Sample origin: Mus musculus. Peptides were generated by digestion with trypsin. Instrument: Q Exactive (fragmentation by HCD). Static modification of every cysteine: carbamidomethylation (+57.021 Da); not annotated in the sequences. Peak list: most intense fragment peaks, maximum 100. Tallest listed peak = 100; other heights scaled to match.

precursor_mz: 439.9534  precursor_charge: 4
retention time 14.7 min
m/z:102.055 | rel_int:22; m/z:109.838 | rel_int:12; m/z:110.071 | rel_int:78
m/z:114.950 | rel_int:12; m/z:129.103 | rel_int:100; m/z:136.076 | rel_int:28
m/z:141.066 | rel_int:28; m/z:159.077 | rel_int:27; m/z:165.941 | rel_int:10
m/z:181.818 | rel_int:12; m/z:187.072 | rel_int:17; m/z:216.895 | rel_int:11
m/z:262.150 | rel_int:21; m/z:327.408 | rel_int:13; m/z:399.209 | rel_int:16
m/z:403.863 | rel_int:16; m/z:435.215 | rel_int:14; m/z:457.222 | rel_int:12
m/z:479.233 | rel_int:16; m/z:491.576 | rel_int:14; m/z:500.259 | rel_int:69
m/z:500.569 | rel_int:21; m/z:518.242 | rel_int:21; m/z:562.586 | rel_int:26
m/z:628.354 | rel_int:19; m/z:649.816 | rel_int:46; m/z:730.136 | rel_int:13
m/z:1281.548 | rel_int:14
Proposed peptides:
1) ADAHSM[+15.9949]ELEEKTHSR, probability 98%
Molecular formula: C70H113N23O28S; Theoretical neutral mass: 1755.7846 Da; Matched intensity: 47%; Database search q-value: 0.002; From protein: Secretogranin-1 (Chgb, P16014); Organism: Mus musculus; Observed mass: 1755.784 Da; Residues whose order the peaks leave open: H4-E10, S14-R15
Peaks accounted for: 110.071 (imm. H), 500.259 (y4+), 159.077 (a2+), 562.586 (y14+++), 102.055 (imm. E), 262.150 (y2+), 500.569 (y12+++), 628.354 (y5+), 187.072 (b2+), 399.209 (y3+), 435.215 (y7-NH3++)